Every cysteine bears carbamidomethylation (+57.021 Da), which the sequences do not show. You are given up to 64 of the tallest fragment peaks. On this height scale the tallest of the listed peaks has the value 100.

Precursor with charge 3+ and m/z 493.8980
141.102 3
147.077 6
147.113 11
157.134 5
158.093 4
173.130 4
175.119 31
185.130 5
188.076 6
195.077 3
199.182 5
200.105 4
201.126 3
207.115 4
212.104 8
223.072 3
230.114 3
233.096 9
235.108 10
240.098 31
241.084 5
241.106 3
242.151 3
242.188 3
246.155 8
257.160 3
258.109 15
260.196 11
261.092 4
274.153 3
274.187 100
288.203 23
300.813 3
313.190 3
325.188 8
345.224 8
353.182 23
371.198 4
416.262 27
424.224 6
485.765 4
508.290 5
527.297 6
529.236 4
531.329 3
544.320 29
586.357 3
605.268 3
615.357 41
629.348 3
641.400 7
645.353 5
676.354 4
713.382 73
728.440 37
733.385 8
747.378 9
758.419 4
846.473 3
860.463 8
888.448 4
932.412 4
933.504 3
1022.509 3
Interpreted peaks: 175.119 [y1 +R] | 288.203 [y2 +L] | 531.329 [y4 +KD] | 733.385 [y6 +SD] | 846.473 [y7 +L] | 933.504 [y8 +S] | 261.092 [b2 +ME] | 158.093 [y1-NH3] | 257.160 [y4-H2O++] | 233.096 [a2]
Peptide candidates:
1. MENGDSLSDKDLR, probability 90%
Chemical formula: C58H98N18O25S
Bonds covered: 7 of 12
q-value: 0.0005
Residues whose order the peaks leave open: M1-E2, N3-D5, S8-D9, K10-D11

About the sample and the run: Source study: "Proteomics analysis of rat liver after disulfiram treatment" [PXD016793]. The biological material was derived from Rattus norvegicus. Sample conditions: strain: Sprague-Dawley; material: liver; treatment: disulfiram; dose: 100 mg/kg body weight; medium: standard diet; time: 12 weeks. Digestion protease: trypsin. The peptide ions were fragmented by HCD; the mass spectrometer was Q Exactive.